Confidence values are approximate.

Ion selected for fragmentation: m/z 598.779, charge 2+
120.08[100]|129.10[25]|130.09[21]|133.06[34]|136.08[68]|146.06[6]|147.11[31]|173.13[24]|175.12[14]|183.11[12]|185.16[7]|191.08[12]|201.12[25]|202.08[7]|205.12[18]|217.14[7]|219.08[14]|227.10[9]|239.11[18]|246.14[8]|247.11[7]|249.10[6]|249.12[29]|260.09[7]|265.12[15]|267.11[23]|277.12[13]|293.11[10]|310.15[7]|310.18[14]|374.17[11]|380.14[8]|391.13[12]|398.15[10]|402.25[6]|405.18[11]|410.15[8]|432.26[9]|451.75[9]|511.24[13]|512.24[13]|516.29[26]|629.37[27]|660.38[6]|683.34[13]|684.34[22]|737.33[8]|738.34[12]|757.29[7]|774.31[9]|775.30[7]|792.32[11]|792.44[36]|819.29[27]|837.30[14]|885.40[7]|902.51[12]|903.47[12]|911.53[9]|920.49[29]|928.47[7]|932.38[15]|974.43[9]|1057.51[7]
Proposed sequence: MSGDLSSNVTVS 0.80; anything else 0.20
Annotated peaks: [(205.12, "y2"), (219.08, "b2"), (391.13, "b4"), (792.32, "b8"), (774.31, "b8-H2O"), (775.30, "b8-NH3"), (974.43, "b10-H2O"), (191.08, "a2")]

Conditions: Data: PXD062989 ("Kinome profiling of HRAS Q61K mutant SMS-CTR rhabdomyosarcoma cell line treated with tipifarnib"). Source species: Homo sapiens. Experimental condition: strain: SMS-CTR; material: rhabdomyosarcoma cell line; genotype: HRAS Q61K mutant; extract: multiplexed kinase inhibitor bead enrichment. The peptides come from proteins digested with trypsin. Fragmentation: HCD; instrument: Q Exactive HF.